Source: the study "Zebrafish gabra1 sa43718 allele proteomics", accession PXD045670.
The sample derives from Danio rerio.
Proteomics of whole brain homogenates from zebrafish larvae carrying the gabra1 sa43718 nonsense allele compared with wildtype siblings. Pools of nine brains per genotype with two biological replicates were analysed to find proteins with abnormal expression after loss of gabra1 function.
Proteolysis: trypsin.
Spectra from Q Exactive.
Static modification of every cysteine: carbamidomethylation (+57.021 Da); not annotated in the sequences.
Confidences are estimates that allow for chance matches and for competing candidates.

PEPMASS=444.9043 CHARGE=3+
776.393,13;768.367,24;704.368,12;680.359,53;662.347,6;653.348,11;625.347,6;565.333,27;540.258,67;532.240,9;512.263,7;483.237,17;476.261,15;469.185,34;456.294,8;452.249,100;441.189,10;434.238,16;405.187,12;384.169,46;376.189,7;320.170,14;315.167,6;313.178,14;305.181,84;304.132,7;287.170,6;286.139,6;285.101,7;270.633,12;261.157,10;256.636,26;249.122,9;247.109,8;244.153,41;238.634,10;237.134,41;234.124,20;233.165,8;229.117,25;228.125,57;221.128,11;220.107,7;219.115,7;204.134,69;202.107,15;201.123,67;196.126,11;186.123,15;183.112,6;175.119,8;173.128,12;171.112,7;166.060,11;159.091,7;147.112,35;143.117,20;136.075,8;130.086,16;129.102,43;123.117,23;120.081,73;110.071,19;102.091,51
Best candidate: VHM[Oxidation]VGIDIFTGK
Confidence: high
Competing matches: n/a
PTMs: oxidation on M3
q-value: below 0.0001
Order not shown by the fragments: V1-H2
Fragment annotation:
- 147.112: y1
- 204.134: y2
- 305.181: y3
- 452.249: y4
- 565.333: y5
- 680.359: y6
- 237.134: b2
- 384.169: b3
- 483.237: b4
- 540.258: b5
- 270.633: b5++
- 653.348: b6
- 768.367: b7
- 129.102: y1-H2O
- 130.086: y1-NH3
- 186.123: y2-H2O
- 287.170: y3-H2O
- 434.238: y4-H2O
- 662.347: y6-H2O
- 320.170: b3-CH4SO
- 476.261: b5-CH4SO
- 704.368: b7-CH4SO
- 512.263: a5
- 625.347: a6
- 143.117: int(GI-CO)
- 171.112: int(GI)
- 201.123: int(ID-CO)
- 219.115: int(M[Oxidation]V-CO)
- 221.128: int(FT-CO)
- 229.117: int(ID)
- 233.165: int(IF-CO)
- 247.109: int(M[Oxidation]V)
- 249.122: int(FT)
- 261.157: int(IF)
- 285.101: int(HM[Oxidation])
- 286.139: int(GID)
- 304.132: int(M[Oxidation]VG)
- 376.189: int(DIF)
- 441.189: int(HM[Oxidation]VG)
- 110.071: immonium H
- 120.081: immonium F